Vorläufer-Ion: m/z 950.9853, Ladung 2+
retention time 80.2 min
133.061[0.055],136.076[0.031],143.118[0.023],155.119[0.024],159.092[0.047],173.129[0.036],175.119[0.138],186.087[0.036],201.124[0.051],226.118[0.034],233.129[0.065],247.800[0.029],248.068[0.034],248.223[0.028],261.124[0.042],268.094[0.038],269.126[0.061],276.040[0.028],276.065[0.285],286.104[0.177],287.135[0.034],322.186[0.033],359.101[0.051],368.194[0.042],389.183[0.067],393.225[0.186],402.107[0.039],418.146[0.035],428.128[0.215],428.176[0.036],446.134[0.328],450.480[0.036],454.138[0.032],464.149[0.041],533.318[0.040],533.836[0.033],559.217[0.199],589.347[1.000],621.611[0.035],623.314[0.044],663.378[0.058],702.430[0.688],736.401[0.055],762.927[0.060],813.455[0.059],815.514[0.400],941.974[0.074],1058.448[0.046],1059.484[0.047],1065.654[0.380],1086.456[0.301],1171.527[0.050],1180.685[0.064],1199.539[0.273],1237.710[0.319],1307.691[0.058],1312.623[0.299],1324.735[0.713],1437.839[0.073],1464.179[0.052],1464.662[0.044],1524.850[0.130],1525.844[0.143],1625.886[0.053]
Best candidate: N(+0.98)C(+57.02)TSISGDLHILPVAFR
Certainty: 99%
Other candidates: n/a
Modified residues: deamidation on N1 and carbamidomethylation on C2
Matched intensity: 78%
Bonds covered: 13 of 16
Source protein: Epidermal growth factor receptor (EGFR, P00533)
Organism: Homo sapiens
Neutral mass: 1899.956 Da
Labelled peaks:
175.119 → y1
322.186 → y2
393.225 → y3
589.347 → y5
702.430 → y6
815.514 → y7
1065.654 → y9
1180.685 → y10
1237.710 → y11
1324.735 → y12
1437.839 → y13
1524.850 → y14
762.927 → y14^2
1625.886 → y15
813.455 → y15^2
276.065 → b2
464.149 → b4
1086.456 → b10
1199.539 → b11
1312.623 → b12
359.101 → b3-H2O
446.134 → b4-H2O
559.217 → b5-H2O
248.068 → a2
941.974 → p-H2O^2
173.129 → internal-SI-CO
201.124 → internal-SI
1525.844 → y14 isotope

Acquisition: The sample was obtained from Homo sapiens. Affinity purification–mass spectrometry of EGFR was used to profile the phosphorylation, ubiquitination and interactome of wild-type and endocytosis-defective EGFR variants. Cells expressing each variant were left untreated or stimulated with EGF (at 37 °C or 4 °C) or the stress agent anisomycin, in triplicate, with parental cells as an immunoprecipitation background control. Conditions of this sample: material: cells; genotype: EGFR Y998A; treatment: EGF; extract: EGFR immunoprecipitate; method: AP-MS, Q Exactive. Digest: trypsin. Precursor fragmentation: HCD.